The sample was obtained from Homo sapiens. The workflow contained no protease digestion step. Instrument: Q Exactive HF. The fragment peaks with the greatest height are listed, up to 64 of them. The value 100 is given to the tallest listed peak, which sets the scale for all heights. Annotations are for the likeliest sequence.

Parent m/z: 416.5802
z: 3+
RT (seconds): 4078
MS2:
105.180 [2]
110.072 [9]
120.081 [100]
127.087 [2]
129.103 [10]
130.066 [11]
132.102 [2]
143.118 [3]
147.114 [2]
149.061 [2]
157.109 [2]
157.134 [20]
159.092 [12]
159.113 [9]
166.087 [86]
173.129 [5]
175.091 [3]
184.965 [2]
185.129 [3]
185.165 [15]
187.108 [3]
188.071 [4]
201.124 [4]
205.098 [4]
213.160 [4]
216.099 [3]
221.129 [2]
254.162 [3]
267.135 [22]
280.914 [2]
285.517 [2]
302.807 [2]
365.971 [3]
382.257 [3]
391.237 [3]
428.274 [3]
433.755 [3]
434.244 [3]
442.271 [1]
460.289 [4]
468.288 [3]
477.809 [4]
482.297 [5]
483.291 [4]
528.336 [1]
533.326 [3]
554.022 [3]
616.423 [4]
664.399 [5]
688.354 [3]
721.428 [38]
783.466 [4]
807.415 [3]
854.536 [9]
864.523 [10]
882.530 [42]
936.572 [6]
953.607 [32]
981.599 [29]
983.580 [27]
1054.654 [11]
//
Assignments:
y1 +F	166.087
y2 +T	267.135
b2 +RP	254.162
b3 +K	382.257
b6 +KWS	783.466
b7 +V	882.530
b8 +V	981.599
b7-H2O	864.523
b8-H2O 2+	482.297
a7	854.536
a8	953.607
int. SV-CO	159.113
int. VT-CO	173.129
int. SV	187.108
int. VT	201.124
immonium F	120.081
immonium W	159.092
Shortlist:
1) RPKKWSVVTF: high
Modified residues: none | Monoisotopic mass: 1246.7186 Da | Intensity explained: 60% | Cleavages seen: 6 of 9 | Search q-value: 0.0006 | Species: Homo sapiens | Order not fixed by the main ion series: R1-P2, K4-S6